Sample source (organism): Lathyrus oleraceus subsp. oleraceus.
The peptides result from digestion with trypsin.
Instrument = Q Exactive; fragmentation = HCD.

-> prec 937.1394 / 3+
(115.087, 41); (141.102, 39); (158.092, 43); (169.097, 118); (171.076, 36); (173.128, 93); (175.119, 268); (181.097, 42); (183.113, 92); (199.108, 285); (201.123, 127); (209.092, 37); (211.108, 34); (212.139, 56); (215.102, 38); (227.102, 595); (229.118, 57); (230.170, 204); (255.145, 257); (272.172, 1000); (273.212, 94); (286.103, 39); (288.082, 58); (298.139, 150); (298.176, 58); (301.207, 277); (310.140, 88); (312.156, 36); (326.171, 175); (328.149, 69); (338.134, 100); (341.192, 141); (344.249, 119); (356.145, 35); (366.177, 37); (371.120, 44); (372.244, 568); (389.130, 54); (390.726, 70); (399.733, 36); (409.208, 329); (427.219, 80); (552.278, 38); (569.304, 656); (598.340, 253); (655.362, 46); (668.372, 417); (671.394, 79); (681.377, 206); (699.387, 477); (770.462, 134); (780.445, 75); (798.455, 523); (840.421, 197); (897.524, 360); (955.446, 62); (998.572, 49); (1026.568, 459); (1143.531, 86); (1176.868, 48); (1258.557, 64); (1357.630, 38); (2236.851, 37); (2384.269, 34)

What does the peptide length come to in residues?
25 residues.

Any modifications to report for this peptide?
Yes, this peptide has a TMT 6/10/11-plex tag on the N-terminus and deamidation on N17.

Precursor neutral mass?
In daltons, 2808.396, from (m/z − 1.00728) × 3.

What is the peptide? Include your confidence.
1) (+229.16)-AAPETVVEPEVTVDSTN(+0.98)GDVPAEPR [very strong, 99%]

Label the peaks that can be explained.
{"y_1": 175.119, "y_2": 272.172, "y_5": 569.304, "y_6": 668.372, "y_8": 840.421, "y_9": 955.446, "y_11": 1143.531, "y_12": 1258.557, "y_13": 1357.630, "b_1": 301.207, "b_2": 372.244, "b_4": 598.340, "b_5": 699.387, "b_6": 798.455, "b_7": 897.524, "b_8": 1026.568, "y_1-NH3": 158.092, "y_2-NH3": 255.145, "y_5-NH3": 552.278, "b_5-H2O": 681.377, "b_6-H2O": 780.445, "a_1": 273.212, "a_2": 344.249, "a_5": 671.394, "a_6": 770.462, "a_8": 998.572, "int. AP-CO": 141.102, "int. AP": 169.097, "int. TV-CO": 173.128, "int. TV-H2O": 183.113, "int. PE-CO": 199.108, "int. TV": 201.123, "int. PE-H2O": 209.092, "int. VE-H2O": 211.108, "int. VD": 215.102, "int. PE": 227.102, "int. VE": 229.118, "int. N(+0.98)GD": 288.082, "int. APE": 298.139, "int. PET-H2O": 310.140, "int. DVP": 312.156, "int. VEP": 326.171, "int. PET": 328.149, "int. EPE-H2O": 338.134, "int. EPE": 356.145, "int. TN(+0.98)GD": 389.130, "int. PETV": 427.219, "whole tag": 230.170}

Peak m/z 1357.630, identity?
m/z 1357.630 represents y_13, namely the last 13 residues (VDSTNGDVPAEPR), charge 1+.

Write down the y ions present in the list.
y1, y2, y5, y6, y8, y9, y11, y12 and y13.

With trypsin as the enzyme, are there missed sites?
The peptide contains none.